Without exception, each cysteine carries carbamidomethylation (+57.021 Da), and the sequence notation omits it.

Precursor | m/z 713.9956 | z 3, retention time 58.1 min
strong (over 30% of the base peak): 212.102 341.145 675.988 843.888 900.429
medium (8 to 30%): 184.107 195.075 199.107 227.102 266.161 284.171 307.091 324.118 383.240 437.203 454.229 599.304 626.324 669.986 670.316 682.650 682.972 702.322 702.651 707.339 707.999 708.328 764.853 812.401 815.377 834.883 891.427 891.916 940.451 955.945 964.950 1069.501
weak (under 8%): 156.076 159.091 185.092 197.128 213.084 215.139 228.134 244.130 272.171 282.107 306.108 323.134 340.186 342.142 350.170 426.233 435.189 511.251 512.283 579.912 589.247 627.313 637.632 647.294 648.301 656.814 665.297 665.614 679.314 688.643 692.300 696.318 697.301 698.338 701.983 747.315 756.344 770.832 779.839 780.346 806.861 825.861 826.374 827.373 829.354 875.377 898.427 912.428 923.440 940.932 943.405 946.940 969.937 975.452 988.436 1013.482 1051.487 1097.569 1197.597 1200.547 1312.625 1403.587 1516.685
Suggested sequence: NPELGTDTDKEQWNEVHK (0.99)
Modified residues: none; Calculated mass: 2138.9869 Da; Mass error: -10.2 ppm; Backbone bonds with an ion: 16 of 17; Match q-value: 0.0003; Cleavage: one end was not made by the enzyme; Order not shown by the fragments: H17-K18
Identified fragments:
  159.091 imm. W
  184.107 a2
  195.075 b2-NH3
  199.107 int PE-CO
  212.102 b2
  227.102 int PE
  244.130 int DK
  266.161 y2-H2O
  284.171 y2
  323.134 b3-H2O
  324.118 b3-NH3
  340.186 int PEL
  341.145 b3
  383.240 y3
  426.233 a4
  437.203 b4-NH3
  454.229 b4
  511.251 b5
  512.283 y4
  599.304 y9 2+
  626.324 y5
  648.301 y10-NH3 2+
  656.814 y10 2+
  675.988 y17 3+
  698.338 y11-H2O 2+
  707.339 y11 2+
  707.999 precursor-H2O 3+
  708.328 precursor-NH3 3+
  756.344 y12-NH3 2+
  764.853 y12 2+
  806.861 y13-NH3 2+
  812.401 y6
  815.377 y13 2+
  834.883 y14-H2O 2+
  843.888 y14 2+
  891.427 y15-H2O 2+
  891.916 y15-NH3 2+
  900.429 y15 2+
  923.440 y7-NH3
  943.405 b9
  955.945 y16-H2O 2+
  964.950 y16 2+
  988.436 b17-H2O 2+
  1013.482 y17 2+
  1051.487 y8-H2O
  1069.501 y8
  1197.597 y9
  1200.547 b11
  1312.625 y10

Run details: Sample source (organism): Cricetulus griseus. Recorded for this sample: strain: CHO-K1 (monoclonal antibody producing); material: cells; medium: SFM-II; treatment: temperature shift to 31 °C. Enzymatic digestion was performed using trypsin. For these measurements the instrument was Orbitrap Eclipse and fragmentation was done by HCD.